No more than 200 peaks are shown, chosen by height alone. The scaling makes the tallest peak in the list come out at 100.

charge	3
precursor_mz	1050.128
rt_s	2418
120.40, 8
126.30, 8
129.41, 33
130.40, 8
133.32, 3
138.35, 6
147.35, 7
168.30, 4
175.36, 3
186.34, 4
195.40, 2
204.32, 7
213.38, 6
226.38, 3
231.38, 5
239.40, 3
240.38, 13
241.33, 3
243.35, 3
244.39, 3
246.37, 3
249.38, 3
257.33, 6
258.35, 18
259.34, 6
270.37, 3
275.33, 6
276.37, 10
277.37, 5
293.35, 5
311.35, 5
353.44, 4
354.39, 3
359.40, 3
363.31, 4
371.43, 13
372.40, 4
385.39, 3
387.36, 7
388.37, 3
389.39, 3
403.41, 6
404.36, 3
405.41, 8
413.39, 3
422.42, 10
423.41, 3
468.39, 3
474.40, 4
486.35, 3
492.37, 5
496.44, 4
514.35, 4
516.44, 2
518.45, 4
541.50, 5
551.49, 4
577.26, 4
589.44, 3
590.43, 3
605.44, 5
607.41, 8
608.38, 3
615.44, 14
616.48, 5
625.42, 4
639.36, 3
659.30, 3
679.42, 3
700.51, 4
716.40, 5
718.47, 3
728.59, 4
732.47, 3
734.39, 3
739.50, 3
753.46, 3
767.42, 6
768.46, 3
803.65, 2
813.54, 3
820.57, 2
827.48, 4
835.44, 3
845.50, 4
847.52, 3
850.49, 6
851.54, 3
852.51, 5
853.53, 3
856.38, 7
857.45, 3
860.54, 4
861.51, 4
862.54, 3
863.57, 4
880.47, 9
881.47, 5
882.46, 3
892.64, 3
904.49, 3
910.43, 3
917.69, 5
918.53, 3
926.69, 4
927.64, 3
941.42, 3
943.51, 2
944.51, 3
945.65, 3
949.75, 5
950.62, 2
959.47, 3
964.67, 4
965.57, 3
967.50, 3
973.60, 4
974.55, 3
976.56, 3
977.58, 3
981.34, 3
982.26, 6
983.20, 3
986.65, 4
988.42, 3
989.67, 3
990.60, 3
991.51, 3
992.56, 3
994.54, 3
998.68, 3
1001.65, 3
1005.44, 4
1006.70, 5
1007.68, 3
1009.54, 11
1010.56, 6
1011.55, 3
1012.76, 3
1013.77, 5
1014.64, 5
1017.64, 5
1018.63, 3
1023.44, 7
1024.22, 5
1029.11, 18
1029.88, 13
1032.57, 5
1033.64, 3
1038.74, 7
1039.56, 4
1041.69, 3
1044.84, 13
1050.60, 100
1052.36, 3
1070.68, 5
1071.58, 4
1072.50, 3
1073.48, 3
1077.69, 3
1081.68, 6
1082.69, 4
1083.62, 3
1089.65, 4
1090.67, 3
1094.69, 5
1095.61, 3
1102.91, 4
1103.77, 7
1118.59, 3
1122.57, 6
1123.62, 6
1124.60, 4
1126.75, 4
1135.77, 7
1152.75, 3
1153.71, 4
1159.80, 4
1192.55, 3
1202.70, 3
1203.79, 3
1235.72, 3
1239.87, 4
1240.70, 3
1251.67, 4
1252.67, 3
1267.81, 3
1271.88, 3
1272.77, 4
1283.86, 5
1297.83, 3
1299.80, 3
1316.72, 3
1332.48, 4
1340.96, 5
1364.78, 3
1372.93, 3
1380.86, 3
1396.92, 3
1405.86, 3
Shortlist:
- KFESDC[Carbamidomethyl]IELENNC[Carbamidomethyl]ENLM[Oxidation]RGNQEFQK - secure, 99%
Mods: carbamidomethylation on C6, carbamidomethylation on C13 and oxidation on M17; Formula: C129H202N38O48S3; Theoretical neutral mass: 3147.3696 Da; Bond coverage: 20 of 24; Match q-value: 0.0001; Observed mass: 3147.362 Da; Stretches of unproven order: K1-F2, N12-C13, N15-L16, G19-N20
Peaks accounted for:
m/z 129.41: y1-H2O or y2-H2O 2+
m/z 147.35: y1
m/z 257.33: y2-H2O
m/z 258.35: b2-H2O or y2-NH3
m/z 275.33: y2
m/z 276.37: b2
m/z 387.36: b3-H2O
m/z 405.41: b3
m/z 422.42: y3
m/z 423.41: y3 isotope
m/z 474.40: b4-H2O
m/z 492.37: b4
m/z 551.49: y4
m/z 607.41: b5
m/z 608.38: b5 isotope
m/z 679.42: y5
m/z 767.42: b6
m/z 768.46: b6 isotope
m/z 820.57: b13 2+
m/z 850.49: y7
m/z 851.54: y7 isotope
m/z 880.47: b7
m/z 881.47: b7 isotope
m/z 892.64: y14 2+
m/z 949.75: y15 2+
m/z 998.68: b16 2+
m/z 1006.70: y8
m/z 1007.68: y8 isotope
m/z 1009.54: b8
m/z 1010.56: b8 isotope
m/z 1070.68: y17 2+
m/z 1122.57: b9
m/z 1153.71: y9
m/z 1235.72: b20 2+
m/z 1251.67: b10
m/z 1252.67: b10 isotope
m/z 1271.88: y20 2+
m/z 1299.80: b21 2+
m/z 1372.93: y22 2+
m/z 1380.86: y11

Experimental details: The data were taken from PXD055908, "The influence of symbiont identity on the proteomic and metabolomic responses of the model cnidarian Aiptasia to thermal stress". The sample analysed here came from Exaiptasia diaphana. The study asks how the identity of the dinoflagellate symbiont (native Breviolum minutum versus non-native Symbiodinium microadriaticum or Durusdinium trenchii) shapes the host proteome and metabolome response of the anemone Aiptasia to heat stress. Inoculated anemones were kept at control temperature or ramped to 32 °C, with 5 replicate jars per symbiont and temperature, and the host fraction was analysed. Sample conditions: material: host tissue fraction (symbionts removed). The protein sample was treated with trypsin for digestion. Fragmentation was carried out by HCD, with Orbitrap Fusion Lumos as the instrument. The fragment scans are low resolution (about ±0.5 m/z).